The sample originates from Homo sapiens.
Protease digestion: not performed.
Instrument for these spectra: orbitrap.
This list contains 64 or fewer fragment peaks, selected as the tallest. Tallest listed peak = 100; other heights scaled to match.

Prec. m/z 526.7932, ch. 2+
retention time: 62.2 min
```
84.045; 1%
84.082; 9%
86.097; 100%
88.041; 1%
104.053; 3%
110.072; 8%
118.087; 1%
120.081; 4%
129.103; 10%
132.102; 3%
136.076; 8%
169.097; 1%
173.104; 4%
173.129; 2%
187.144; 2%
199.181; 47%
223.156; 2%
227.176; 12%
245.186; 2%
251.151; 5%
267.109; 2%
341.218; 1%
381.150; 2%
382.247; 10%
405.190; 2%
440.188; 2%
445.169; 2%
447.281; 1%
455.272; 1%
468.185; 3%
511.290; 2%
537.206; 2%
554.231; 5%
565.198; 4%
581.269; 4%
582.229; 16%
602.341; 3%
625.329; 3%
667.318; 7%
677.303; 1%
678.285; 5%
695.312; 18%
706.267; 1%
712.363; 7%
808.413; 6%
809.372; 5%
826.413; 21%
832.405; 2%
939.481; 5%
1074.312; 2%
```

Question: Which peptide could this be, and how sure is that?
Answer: ILNSNEHLL 99%

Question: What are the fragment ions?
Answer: 132.102 y1, 245.186 y2, 382.247 y3, 511.290 y4, 625.329 y5, 712.363 y6, 826.413 y7, 939.481 y8, 227.176 b2, 341.218 b3, 809.372 y7-17, 405.190 y7-17(2+), 199.181 a2, 223.156 int(HL-28), 251.151 int(HL), 267.109 int(EH), 381.150 int(NEH), 445.169 int(NSNE), 468.185 int(SNEH), 84.045 immonium E-18, 86.097 immonium L/I, 110.072 immonium H